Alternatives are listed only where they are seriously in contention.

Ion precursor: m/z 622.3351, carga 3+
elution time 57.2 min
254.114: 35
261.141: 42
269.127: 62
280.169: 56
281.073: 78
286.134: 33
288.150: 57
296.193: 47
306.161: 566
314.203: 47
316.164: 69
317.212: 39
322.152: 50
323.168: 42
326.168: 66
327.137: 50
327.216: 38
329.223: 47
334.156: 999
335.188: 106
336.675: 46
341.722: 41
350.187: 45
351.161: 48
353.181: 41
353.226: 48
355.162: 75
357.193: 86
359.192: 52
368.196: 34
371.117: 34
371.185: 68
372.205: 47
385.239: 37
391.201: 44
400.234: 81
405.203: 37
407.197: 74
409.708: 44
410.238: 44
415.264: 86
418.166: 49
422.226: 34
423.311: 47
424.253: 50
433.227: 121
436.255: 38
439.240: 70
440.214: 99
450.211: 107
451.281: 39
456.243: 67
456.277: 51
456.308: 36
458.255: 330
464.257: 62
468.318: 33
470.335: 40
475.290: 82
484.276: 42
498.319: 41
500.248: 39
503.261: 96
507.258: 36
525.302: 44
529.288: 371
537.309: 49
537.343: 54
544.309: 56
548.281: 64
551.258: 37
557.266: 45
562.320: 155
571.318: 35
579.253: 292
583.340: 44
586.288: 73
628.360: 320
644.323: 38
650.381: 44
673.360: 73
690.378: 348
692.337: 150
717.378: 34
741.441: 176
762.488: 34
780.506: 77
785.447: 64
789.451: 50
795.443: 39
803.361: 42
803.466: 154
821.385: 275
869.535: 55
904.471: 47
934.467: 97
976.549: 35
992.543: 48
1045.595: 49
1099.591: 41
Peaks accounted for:
a_2	306.161
b_2	334.156
internal WVA	357.193
b_3	433.227
y_3	458.255
y_8-NH3(2+)	484.276
y_4	529.288
y_5	628.360
y_6	741.441
y_7	869.535
y_9	1099.591
Top candidate: FWVAYVDDKLVAPWR 0.99
Elemental formula: C92H129N21O21 | Monoisotopic mass: 1863.9672 Da | Precursor error: +8.7 ppm | Matched intensity: 35% | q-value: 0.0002

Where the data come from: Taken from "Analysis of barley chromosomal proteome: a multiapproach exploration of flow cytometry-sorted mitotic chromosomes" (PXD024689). Source species: Hordeum vulgare. Formaldehyde-fixed flow-sorted chromosomes were decrosslinked by heat, DNA digested by nuclease, proteins digested with trypsin in-gel or in-solution, peptides fractionated by SCX or reversed-phase microgradient, then nanoLC-MS/MS on a maXis UHR-Q-TOF, top-5 data-dependent CID. Sample conditions: strain: Morex. The sample was digested using trypsin. MS used: maXis.